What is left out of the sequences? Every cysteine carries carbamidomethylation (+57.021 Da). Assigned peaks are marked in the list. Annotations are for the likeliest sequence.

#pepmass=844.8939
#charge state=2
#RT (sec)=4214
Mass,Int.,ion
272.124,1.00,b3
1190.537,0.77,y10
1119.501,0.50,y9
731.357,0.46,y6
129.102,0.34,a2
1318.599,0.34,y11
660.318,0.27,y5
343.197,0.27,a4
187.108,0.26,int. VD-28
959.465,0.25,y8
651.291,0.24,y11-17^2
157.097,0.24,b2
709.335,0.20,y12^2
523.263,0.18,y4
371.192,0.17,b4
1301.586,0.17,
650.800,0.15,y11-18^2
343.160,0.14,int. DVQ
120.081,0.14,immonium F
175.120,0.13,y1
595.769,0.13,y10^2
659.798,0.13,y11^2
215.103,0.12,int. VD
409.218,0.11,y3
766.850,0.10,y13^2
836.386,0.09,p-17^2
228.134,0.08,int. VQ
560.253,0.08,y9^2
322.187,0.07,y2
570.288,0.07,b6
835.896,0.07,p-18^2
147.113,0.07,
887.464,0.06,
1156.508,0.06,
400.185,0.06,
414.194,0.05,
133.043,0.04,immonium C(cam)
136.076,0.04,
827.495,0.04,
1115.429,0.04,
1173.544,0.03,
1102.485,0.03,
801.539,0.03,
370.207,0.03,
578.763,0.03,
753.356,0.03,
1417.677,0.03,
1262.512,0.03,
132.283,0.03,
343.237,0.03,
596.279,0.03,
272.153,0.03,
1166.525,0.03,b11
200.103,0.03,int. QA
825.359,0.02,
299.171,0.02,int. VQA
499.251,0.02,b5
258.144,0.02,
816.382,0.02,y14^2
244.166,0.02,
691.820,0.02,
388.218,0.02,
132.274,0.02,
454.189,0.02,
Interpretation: GVDVQACLDAHNSFR, probability 99%
Intensity explained: 87% | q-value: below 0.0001 | Order not fixed by the main ion series: L8-D9

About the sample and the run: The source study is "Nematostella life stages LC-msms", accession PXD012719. Sample organism: Nematostella vectensis. The protease here was trypsin. How were the spectra acquired? On Q Exactive, using HCD.